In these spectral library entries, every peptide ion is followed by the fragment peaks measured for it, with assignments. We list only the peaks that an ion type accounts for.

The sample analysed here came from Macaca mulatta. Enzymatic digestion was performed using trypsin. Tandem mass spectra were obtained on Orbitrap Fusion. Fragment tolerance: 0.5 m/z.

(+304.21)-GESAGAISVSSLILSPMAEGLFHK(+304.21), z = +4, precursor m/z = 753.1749
* (451.28, 8) "y1"
* (667.32, 67) "y9(2+)"
* (673.32, 32) "b12-H2O(2+)"
* (710.87, 100) "y10(2+)"
* (738.84, 37) "b13(2+)"
* (767.35, 25) "y11(2+)"
* (777.39, 3) "b6"
* (795.41, 50) "b14(2+)"
* (824.46, 27) "y12(2+)"
* (839.46, 33) "b15(2+)"
* (890.43, 5) "b7"
Probability correct: 99%

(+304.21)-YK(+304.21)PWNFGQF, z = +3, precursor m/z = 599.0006
* (277.13, 3) "y2-NH3"
* (294.18, 3) "y2"
* (333.17, 6) "y3-H2O"
* (351.16, 5) "y3"
* (450.79, 90) "b2(2+)"
* (468.26, 4) "b1"
* (498.18, 18) "y4"
* (592.37, 34) "b4(2+)"
* (612.24, 15) "y5"
* (613.28, 4) "y5 isotope"
* (649.36, 100) "b5(2+)"
* (664.32, 7) "y8(2+)"
* (722.91, 61) "b6(2+)"
* (751.39, 27) "b7(2+)"
* (815.39, 52) "b8(2+)"
* (895.39, 25) "y7"
* (896.36, 13) "y7 isotope"
Probability correct: 99%

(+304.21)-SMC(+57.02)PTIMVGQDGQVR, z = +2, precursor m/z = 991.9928
* (459.30, 31) "y4"
* (683.34, 59) "b3"
* (759.29, 60) "y7"
* (858.46, 23) "y8"
* (983.03, 25) "prec-H2O(2+)"
* (1224.53, 25) "b8"
* (1225.62, 24) "b8 isotope"
* (1300.51, 100) "y12"
* (1460.57, 32) "y13"
* (1524.60, 88) "b11"
* (1591.72, 24) "y14"
* (1808.84, 31) "b14"
Probability correct: 99%